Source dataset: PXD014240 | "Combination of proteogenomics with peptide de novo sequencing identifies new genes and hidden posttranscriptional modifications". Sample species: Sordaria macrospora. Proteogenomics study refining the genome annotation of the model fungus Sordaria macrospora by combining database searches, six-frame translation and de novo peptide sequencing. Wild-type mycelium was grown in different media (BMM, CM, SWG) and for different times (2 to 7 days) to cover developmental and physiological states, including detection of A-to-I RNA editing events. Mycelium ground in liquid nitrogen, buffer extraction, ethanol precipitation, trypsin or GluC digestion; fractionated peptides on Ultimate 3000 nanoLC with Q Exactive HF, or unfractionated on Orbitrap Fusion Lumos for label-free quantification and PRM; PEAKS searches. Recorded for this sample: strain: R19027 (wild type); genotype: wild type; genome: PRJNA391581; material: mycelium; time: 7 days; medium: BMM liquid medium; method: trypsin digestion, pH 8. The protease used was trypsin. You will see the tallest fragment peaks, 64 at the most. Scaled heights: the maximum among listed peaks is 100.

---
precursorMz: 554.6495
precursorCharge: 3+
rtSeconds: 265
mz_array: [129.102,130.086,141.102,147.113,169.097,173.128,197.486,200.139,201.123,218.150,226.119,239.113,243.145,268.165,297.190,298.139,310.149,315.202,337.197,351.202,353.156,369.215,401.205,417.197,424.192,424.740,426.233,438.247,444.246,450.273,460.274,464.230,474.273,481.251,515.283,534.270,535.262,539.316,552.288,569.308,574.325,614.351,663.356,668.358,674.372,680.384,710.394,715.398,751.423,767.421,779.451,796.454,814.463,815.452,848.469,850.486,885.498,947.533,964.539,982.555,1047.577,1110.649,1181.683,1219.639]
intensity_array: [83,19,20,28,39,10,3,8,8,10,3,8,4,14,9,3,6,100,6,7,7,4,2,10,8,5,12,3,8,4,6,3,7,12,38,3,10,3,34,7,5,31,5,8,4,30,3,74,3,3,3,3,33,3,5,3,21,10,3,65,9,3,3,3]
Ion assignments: 129.102 -> y1-18; 130.086 -> y1-17; 141.102 -> int. PA-28; 147.113 -> y1; 169.097 -> int. PA; 200.139 -> y2-18; 201.123 -> y2-17; 218.150 -> y2; 226.119 -> b2-17; 239.113 -> int. TH; 243.145 -> b2; 268.165 -> int. PAV; 297.190 -> y3-18; 298.139 -> int. AEP; 310.149 -> int. THA; 315.202 -> y3; 337.197 -> int. HAK; 353.156 -> int. NTH; 369.215 -> int. PAVT; 401.205 -> int. TVAE; 424.192 -> int. NTHA; 424.740 -> b8^2; 426.233 -> y4-18; 438.247 -> int. THAK; 444.246 -> y4; 464.230 -> b4-17; 474.273 -> b9^2; 481.251 -> b4; 515.283 -> y5; 535.262 -> b5-17; 539.316 -> int. PAVTVA; 552.288 -> b5; 574.325 -> b11^2; 614.351 -> y6; 663.356 -> b6-17; 674.372 -> b13^2; 680.384 -> b6; 710.394 -> y14^2; 715.398 -> y7; 767.421 -> y15^2; 796.454 -> y8-18; 814.463 -> y8; 848.469 -> b8; 885.498 -> y9; 947.533 -> b9; 964.539 -> y10-18; 982.555 -> y10; 1110.649 -> y11; 1181.683 -> y12
Candidate peptides:
1. KNTHAKPAVTVAEPAK, 99%
Modified residues: none | Error: +0.4 ppm | Explained intensity: 91% | Backbone bonds with an ion: 14 of 15 | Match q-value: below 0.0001 | Observed mass: 1660.927 Da | Specificity: one end was not made by the enzyme